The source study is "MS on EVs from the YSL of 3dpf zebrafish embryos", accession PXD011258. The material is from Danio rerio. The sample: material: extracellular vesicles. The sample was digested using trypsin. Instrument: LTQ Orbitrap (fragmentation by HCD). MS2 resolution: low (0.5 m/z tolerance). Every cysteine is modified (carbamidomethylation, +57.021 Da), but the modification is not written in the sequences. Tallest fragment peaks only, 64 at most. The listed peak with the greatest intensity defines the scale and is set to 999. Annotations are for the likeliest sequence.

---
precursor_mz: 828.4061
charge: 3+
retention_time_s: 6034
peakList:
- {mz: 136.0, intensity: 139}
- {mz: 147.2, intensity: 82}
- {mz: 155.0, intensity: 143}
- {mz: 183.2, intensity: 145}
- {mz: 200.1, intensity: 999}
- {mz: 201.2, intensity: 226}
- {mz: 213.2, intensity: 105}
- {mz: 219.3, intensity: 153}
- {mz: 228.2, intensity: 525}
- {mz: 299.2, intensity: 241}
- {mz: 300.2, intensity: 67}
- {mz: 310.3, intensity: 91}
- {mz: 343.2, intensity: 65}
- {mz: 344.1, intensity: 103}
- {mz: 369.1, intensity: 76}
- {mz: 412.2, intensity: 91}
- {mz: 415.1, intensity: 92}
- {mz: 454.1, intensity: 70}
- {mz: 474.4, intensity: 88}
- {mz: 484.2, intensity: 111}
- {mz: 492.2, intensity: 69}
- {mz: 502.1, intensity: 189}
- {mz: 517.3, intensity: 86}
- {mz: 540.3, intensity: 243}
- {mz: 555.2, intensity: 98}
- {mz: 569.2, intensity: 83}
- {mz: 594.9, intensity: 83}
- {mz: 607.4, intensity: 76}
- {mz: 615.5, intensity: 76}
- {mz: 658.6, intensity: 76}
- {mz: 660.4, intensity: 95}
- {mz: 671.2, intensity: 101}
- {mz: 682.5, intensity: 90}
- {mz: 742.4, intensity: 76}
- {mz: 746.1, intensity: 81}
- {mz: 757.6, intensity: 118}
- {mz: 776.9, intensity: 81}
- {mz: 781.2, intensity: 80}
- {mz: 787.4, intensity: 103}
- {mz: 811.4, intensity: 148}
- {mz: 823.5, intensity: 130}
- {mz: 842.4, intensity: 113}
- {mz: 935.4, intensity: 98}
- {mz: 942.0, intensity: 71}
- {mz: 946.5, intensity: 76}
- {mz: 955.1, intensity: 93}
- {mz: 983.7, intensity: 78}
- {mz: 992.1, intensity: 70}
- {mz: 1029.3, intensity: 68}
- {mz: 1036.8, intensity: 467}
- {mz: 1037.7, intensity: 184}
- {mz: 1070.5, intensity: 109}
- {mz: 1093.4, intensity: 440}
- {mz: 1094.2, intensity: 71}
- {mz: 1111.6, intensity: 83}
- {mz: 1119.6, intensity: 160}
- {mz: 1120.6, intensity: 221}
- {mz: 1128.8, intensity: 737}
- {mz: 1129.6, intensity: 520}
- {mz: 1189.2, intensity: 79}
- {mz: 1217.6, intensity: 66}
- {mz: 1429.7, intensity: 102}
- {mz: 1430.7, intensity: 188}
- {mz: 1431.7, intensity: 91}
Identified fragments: y1+ 147.2, y4+ 517.3, y7+ 842.4, y9+ 1070.5, y10+ 1217.6, y12+ 1429.7, y16++ 955.1, y17++ 1036.8, y18++ 1093.4, y19++ 1128.8, b2+ 228.2, b3+ 299.2, b4+ 412.2, y5-NH3+ 615.5, y19-H2O++ 1119.6, a2+ 200.1, immonium Y 136.0
Assignment: NIALYNNNHPDFPMPIDQLEK [very high]
Modifications: none
Precursor error: +0.6 ppm
Share of listed intensity explained: 45%
Organism: Danio rerio
Observed mass: 2482.196 Da
Residues whose order the peaks leave open: N1-I2, N6-H9, P10-D11, P13-M14, P15-D17, Q18-E20